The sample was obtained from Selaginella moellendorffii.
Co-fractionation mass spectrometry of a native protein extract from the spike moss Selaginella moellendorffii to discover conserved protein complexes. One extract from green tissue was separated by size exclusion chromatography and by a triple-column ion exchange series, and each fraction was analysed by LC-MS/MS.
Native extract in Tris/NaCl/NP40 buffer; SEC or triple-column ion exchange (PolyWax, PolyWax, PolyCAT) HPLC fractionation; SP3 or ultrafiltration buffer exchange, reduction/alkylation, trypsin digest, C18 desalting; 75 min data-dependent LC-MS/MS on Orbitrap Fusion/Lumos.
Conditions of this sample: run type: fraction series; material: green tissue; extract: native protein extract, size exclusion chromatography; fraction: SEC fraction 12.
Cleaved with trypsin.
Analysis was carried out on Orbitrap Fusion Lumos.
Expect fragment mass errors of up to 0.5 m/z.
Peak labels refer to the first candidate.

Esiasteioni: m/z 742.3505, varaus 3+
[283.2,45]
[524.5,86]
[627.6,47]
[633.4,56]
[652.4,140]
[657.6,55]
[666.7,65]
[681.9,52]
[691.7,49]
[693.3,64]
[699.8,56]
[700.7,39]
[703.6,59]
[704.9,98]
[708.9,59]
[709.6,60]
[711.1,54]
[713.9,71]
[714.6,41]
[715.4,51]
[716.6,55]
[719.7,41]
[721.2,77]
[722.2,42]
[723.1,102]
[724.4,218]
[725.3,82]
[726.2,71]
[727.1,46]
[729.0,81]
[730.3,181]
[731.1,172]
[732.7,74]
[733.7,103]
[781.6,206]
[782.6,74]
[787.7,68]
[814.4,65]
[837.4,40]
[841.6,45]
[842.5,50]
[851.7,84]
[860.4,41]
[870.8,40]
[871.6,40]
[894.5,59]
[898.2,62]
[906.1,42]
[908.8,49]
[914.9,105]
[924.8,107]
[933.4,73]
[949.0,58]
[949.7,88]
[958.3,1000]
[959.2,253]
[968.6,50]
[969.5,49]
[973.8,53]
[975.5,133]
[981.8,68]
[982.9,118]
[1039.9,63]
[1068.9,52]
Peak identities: [(283.2, "a(2)"), (524.5, "y(4)"), (652.4, "y(5)"), (666.7, "b(12)^2"), (723.1, "b(13)^2"), (781.6, "y(6)"), (782.6, "y(6)+i"), (787.7, "b(14)^2"), (851.7, "b(15)^2"), (894.5, "y(7)"), (914.9, "y(16)^2"), (958.3, "y(17)^2"), (981.8, "y(8)"), (982.9, "b(17)^2")]
Call: FYSSNSDDKLSSLEQYVSR (confidence 99%)
Molecular formula: C96H145N25O36
Calculated mass: 2224.0284 Da
Bonds covered: 8 of 18
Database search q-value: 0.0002